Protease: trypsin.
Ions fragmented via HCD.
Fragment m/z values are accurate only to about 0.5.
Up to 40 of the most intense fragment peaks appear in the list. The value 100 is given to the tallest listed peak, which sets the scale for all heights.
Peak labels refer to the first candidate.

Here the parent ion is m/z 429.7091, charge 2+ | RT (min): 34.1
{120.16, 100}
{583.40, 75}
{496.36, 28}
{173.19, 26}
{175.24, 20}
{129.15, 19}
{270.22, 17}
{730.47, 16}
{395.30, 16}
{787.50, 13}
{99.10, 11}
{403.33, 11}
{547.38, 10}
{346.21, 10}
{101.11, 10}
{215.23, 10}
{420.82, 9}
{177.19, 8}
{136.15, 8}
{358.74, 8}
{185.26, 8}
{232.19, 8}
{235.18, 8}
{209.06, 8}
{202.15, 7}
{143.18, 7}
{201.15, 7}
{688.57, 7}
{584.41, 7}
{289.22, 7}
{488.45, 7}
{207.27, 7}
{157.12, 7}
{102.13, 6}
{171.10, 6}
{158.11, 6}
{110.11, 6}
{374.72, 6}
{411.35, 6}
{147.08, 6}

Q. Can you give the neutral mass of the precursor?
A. 857.404 Da, which is the difference m/z − 1.00728 multiplied by 2.

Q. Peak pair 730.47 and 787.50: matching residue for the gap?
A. Measured gap 57.03 versus residue mass 57.02: a match to glycine (G).

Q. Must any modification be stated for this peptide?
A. No.

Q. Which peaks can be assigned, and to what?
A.
y1 +R: 175.24
y2 +G: 232.19
y3 +Y: 395.30
y4 +T: 496.36
y5 +S: 583.40
y6 +F: 730.47
y7 +G: 787.50
b2 +AG: 129.15
y1-H2O: 157.12
y2-NH3: 215.23
a2: 101.11
precursor-H2O^2+: 420.82
immonium F: 120.16
immonium Y: 136.15
y5 M+1: 584.41

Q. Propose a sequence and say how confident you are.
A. AGFSTYGR
Confidence in the match: 99%